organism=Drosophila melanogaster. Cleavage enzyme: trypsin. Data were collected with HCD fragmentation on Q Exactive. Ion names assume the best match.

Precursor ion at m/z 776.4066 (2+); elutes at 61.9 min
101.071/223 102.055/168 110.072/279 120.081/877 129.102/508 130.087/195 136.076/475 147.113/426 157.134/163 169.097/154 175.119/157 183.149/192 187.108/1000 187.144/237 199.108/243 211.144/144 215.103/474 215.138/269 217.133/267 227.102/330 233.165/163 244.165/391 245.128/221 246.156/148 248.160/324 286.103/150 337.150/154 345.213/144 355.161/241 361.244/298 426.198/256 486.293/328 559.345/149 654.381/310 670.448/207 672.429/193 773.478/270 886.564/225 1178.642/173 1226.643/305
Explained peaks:
  147.11 y1
  248.16 y2
  361.24 y3
  670.45 y6
  1178.64 y11
  245.13 b2
  129.10 y1-H2O
  130.09 y1-NH3
  217.13 a2
  102.06 Imm-E
  120.08 Imm-F
  136.08 Imm-Y
Best match: FPESSGYNPLVLTK, probability 0.90
Elemental formula: C72H110N16O22 | Precursor mass error: +0.4 ppm | Share of listed intensity explained: 36% | Bond coverage: 6 of 13 | Neutral mass: 1550.799 Da